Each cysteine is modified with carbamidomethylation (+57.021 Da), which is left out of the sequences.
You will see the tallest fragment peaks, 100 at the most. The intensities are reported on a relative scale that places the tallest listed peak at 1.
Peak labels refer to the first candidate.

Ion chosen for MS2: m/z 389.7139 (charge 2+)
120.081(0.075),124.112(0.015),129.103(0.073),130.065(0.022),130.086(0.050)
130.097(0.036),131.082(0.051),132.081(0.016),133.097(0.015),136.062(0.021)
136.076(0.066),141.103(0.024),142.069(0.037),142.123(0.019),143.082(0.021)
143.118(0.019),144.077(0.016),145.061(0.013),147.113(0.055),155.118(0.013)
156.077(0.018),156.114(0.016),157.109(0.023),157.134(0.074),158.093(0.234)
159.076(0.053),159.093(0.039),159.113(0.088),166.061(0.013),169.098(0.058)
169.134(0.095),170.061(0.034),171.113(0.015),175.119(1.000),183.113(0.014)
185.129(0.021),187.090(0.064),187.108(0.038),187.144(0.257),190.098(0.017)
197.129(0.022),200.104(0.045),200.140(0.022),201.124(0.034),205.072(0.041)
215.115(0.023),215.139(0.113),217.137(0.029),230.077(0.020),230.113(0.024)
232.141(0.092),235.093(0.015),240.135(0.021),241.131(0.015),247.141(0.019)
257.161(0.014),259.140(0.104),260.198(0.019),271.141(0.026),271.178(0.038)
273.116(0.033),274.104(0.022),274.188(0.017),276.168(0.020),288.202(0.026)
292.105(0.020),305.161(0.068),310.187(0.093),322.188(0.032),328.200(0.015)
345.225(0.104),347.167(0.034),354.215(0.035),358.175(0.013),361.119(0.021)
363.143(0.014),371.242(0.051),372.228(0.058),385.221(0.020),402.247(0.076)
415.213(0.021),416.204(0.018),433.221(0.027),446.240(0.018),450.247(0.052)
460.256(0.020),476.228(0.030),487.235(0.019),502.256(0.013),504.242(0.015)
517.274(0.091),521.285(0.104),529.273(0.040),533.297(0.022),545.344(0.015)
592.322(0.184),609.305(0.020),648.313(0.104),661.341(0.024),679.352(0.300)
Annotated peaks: 175.119 = y1, 322.188 = y2, 450.247 = y3, 521.285 = y4, 592.322 = y5, 679.352 = y6, 187.108 = b2, 157.109 = y1-H2O, 158.093 = y1-NH3, 305.161 = y2-NH3, 433.221 = y3-NH3, 661.341 = y6-H2O, 169.098 = b2-H2O, 240.135 = b3-H2O, 159.113 = a2, 131.082 = internal SA-CO, 143.082 = internal AA, 159.076 = internal SA, 200.104 = internal AQ, 230.113 = internal SAA, 271.141 = internal AAQ, 358.175 = internal SAAQ, 120.081 = imm. F
Top hit: VSAAQFR (prob. 99%)
Modifications: none
Chemical formula: C34H55N11O10
Theoretical neutral mass: 777.4133 Da
Cleavages seen: 6 of 6
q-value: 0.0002
Protein match: Isoleucine--tRNA ligase (ileS, B4F2T5)
Position in protein: 117-123

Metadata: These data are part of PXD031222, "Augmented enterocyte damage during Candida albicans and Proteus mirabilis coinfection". Organisms in this study: Candida albicans and Proteus mirabilis HI4320. Conditions of this sample: strain: HI4320; medium: KBM cell culture medium; treatment: none (unconditioned medium); time: 5 h. The digesting enzyme was trypsin. Note that the instrument was Q Exactive HF.